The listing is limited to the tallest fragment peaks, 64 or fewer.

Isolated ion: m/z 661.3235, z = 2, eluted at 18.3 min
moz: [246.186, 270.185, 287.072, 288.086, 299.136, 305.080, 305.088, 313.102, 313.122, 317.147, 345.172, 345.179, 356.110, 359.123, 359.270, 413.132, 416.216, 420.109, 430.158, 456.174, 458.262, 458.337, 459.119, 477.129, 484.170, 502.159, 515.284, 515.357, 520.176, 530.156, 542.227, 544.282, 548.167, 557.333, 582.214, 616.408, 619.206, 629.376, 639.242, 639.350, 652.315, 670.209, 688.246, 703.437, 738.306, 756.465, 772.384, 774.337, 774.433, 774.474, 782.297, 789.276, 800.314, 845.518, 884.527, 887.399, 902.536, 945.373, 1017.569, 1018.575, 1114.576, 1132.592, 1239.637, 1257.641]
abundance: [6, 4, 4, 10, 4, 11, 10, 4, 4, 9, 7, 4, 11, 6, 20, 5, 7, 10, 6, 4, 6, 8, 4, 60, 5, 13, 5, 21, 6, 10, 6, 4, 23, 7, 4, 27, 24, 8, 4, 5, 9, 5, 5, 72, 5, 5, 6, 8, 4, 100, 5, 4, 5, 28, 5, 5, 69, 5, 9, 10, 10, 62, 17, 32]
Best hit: [Acetyl]-M[Oxidation]DDGAASTGVIVK (very strong, 99%)
Elemental formula: C54H92N14O22S
Calculated monoisotopic mass: 1320.6231 Da
Error: +7.0 ppm
Residues the ladder does not order: V12-K13
Explained peaks: y2 = 246.186, internal GVI = 270.185, b2-H2O = 287.072, internal DDG = 288.086, b2 = 305.080, internal ASTG = 317.147, internal STGV = 345.179, b3-CH4SO = 356.110, internal DDGA = 359.123, y3 = 359.270, b4-CH4SO = 413.132, b3 = 420.109, y4 = 458.337, b4-H2O = 459.119, b4 = 477.129, b5-CH4SO = 484.170, y5 = 515.357, a5 = 520.176, b5-H2O = 530.156, b5 = 548.167, y6 = 616.408, b6 = 619.206, p-H2O(2+) = 652.315, y7 = 703.437, y8-H2O = 756.465, y8 = 774.474, b8-H2O = 789.276, b9-CH4SO = 800.314, y9 = 845.518, y10-H2O = 884.527, y10 = 902.536, b10-H2O = 945.373, y11 = 1017.569, y11 M+1 = 1018.575, y12-H2O = 1114.576, y12 = 1132.592

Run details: Enzyme: trypsin. Run on timsTOF Pro.